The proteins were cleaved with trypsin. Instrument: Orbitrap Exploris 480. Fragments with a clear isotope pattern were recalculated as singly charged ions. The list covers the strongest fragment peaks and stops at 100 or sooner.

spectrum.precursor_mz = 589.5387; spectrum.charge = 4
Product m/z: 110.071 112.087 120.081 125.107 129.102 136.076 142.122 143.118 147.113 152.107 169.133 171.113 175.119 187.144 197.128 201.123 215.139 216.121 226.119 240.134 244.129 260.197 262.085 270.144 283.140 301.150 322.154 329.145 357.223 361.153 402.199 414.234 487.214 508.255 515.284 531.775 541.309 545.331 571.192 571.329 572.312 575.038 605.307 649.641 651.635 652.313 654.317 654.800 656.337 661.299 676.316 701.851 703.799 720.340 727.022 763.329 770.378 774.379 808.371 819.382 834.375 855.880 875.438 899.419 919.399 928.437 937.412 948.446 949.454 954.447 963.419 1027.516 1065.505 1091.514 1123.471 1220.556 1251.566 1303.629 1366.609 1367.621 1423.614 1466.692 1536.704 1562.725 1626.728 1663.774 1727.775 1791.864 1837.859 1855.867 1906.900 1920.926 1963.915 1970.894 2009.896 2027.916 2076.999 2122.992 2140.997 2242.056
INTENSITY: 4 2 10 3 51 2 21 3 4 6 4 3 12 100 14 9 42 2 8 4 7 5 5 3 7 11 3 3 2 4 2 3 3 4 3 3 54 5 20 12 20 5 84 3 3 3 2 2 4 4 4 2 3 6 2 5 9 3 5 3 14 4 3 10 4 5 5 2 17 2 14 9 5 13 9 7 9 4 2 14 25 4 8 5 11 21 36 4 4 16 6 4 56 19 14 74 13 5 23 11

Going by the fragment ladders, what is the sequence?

Precursor m/z = 589.5387, charge = 4+, neutral mass = 2354.126 Da.

Starting from water plus a proton (19.018), the y series reads from the C-terminus:
y1 175.119: +156.101 = R
y2 322.154: +147.035 = M(+15.99)
y4 508.255: +186.101 = possibly S + V
y5 605.307: +97.052 = P
y6 720.340: +115.033 = D
y7 834.375: +114.035 = N
y8 963.419: +129.044 = E
y9 1091.514: +128.095 = K
y10 1220.556: +129.042 = E
y11 1367.621: +147.065 = F
y12 1466.692: +99.071 = V
y13 1626.728: +160.036 = C(+57.02)
y14 1727.775: +101.047 = T
y15 1855.867: +128.092 = K
y16 1970.894: +115.027 = tentatively D
y17 2027.916: +57.022 = G
y18 2140.997: +113.081 = L/I
y19 2242.056: +101.059 = T
Interval from the last y ion to the full peptide (MH+): 113.08 = L/I

These steps get as far as LTLG[115.027]KTC(cam)VFEKENDP[186.101]M(ox)R, leaving the gaps open. Read L as L or I.

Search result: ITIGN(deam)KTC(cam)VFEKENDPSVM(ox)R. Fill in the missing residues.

115.027: N(deam), 115.027 by calculation
186.101: SV, 186.100 by calculation
The peptide's calculated mass is 2354.125 Da.

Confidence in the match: 90%
Annotated peaks:
112.09  imm. R-NH3
120.08  imm. F
143.12  int IG-CO
171.11  int IG
175.12  y(1)
187.14  a(2)
197.13  b(2)-H2O
215.14  b(2)
244.13  int N(deam)K
262.09  int TC(cam)
301.15  int GN(deam)K
322.15  y(2)
357.22  y(3)-CH4SO
361.15  int TC(cam)V
402.20  int GN(deam)KT
414.23  int IGN(deam)K
487.21  int KEND
508.26  y(4)
541.31  y(5)-CH4SO
605.31  y(5)
656.34  y(6)-CH4SO
720.34  y(6)
770.38  y(7)-CH4SO
834.38  y(7)
855.88  y(14)-NH3 2+
899.42  y(8)-CH4SO
928.44  y(15) 2+
963.42  y(8)
1027.52  y(9)-CH4SO
1091.51  y(9)
1220.56  y(10)
1303.63  y(11)-CH4SO
1367.62  y(11)
1466.69  y(12)
1562.73  y(13)-CH4SO
1626.73  y(13)
1663.77  y(14)-CH4SO
1727.78  y(14)
1791.86  y(15)-CH4SO
1837.86  y(15)-H2O
1855.87  y(15)
1906.90  y(16)-CH4SO
1963.92  y(17)-CH4SO
1970.89  y(16)
2009.90  y(17)-H2O
2027.92  y(17)
2077.00  y(18)-CH4SO
2122.99  y(18)-H2O
2141.00  y(18)
2242.06  y(19)